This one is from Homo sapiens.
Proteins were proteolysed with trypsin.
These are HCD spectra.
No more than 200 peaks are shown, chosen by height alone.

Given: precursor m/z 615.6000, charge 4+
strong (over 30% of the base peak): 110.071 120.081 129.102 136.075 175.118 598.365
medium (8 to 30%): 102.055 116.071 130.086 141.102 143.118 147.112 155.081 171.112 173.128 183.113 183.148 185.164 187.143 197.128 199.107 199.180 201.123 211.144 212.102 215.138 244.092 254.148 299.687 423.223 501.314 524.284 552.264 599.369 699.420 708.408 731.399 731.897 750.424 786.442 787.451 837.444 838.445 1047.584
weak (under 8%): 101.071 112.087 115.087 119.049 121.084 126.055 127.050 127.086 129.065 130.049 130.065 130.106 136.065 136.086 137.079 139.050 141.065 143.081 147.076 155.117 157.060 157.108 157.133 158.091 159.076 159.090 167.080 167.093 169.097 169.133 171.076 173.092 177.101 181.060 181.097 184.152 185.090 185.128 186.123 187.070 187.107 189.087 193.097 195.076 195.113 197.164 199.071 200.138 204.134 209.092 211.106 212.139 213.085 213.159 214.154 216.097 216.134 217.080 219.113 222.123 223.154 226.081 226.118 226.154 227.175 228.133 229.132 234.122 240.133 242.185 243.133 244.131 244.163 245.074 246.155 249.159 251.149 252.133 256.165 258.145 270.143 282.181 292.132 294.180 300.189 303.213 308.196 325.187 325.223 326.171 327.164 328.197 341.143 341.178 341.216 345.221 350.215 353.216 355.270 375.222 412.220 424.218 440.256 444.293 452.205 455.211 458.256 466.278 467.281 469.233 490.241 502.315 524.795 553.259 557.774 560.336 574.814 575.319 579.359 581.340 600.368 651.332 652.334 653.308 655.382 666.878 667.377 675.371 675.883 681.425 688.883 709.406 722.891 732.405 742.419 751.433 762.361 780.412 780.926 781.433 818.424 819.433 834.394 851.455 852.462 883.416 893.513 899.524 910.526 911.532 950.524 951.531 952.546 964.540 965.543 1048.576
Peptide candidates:
#1 KLLSKEPNPPIDEVISTPGVVAR 99%
Modifications: none
Elemental formula: C110H187N29O34
Calculated monoisotopic mass: 2458.3795 Da
Mass error: -3.5 ppm
Matched intensity: 32%
Bond coverage: 14 of 22
From protein: Importin subunit alpha-5 (KPNA1, P52294)
Position in protein: 108-130
Organism: Homo sapiens
Observed mass: 2458.371 Da
Stretches of unproven order: K1-L2, S4-N8, P9-D12
Peak labels: 102.06 [imm. E], 112.09 [imm. R-NH3], 157.11 [y1-H2O+], 158.09 [y1-NH3+], 169.13 [b3-H2O++], 175.12 [y1+], 229.13 [y2-NH3+], 242.19 [b2+], 246.16 [y2+], 254.15 [internal PGV], 256.17 [internal GVV], 282.18 [internal VIS-H2O], 299.69 [y6++], 300.19 [internal VIS], 308.20 [internal PPI], 326.17 [internal PID], 328.20 [y3-NH3+], 341.14 [internal EPN], 341.22 [b6-H2O++], 345.22 [y3+], 350.22 [y7++], 353.22 [internal PGVV], 355.27 [b3+], 423.22 [internal PPID], 444.29 [y4+], 455.21 [internal PIDE], 501.31 [y5+], 502.32 [y5+ 13C], 552.26 [internal PPIDE], 581.34 [y6-NH3+], 598.37 [y6+], 599.37 [y6+ 13C], 600.37 [y6+ 13C2], 651.33 [internal PPIDEV], 652.33 [internal PPIDEV 13C], 666.88 [b12++], 667.38 [b12++ 13C], 681.43 [b6-H2O+], 699.42 [y7+], 722.89 [b13-NH3++], 731.40 [b13++], 731.90 [b13++ 13C], 732.41 [b13++ 13C2], 780.93 [b14++], 781.43 [b14++ 13C], 786.44 [y8+], 787.45 [y8+ 13C], 893.51 [b8-NH3+], 899.52 [y9+], 910.53 [b8+], 911.53 [b8+ 13C]